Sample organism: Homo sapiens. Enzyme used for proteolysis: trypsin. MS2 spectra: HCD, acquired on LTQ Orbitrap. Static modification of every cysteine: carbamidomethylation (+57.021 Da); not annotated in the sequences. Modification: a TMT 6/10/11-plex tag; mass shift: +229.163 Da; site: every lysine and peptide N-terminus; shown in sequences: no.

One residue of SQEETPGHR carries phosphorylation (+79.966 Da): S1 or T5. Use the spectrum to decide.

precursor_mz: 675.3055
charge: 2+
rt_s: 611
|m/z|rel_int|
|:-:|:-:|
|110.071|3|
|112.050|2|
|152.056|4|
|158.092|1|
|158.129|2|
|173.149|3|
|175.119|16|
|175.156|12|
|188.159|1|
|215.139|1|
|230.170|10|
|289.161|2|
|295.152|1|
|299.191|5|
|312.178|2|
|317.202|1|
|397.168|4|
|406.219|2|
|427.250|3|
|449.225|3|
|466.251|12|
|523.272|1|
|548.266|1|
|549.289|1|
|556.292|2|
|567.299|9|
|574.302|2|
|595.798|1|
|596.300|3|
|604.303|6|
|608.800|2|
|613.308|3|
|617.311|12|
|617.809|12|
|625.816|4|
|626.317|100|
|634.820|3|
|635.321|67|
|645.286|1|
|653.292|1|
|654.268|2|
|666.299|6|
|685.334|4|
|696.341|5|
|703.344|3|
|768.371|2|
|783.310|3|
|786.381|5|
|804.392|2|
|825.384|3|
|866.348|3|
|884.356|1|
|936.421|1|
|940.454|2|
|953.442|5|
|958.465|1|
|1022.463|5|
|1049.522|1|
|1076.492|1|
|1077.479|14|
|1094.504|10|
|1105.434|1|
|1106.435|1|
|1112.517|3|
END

Placement on S1 fits y5 at 567.299, y6 at 696.341 and y8 at 953.442; placement on T5 does not. site: S1 | peptide: S[Phospho]QEETPGHR.

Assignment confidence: 99%
Peak labels: 175.119 (y1); 312.178 (y2); 466.251 (y4); 567.299 (y5); 696.341 (y6); 825.384 (y7); 953.442 (y8); 397.168 (b1); 654.268 (b3); 783.310 (b4); 884.356 (b5); 158.092 (y1-NH3); 295.152 (y2-NH3); 449.225 (y4-NH3); 549.289 (y5-H2O); 936.421 (y8-NH3); 427.250 (b2-H3PO4); 556.292 (b3-H3PO4); 685.334 (b4-H3PO4); 786.381 (b5-H3PO4); 866.348 (b5-H2O); 940.454 (b7-H3PO4); 626.317 (parent-H3PO4++); 666.299 (parent-H2O++); 110.071 (immonium H); 230.170 (tag ion)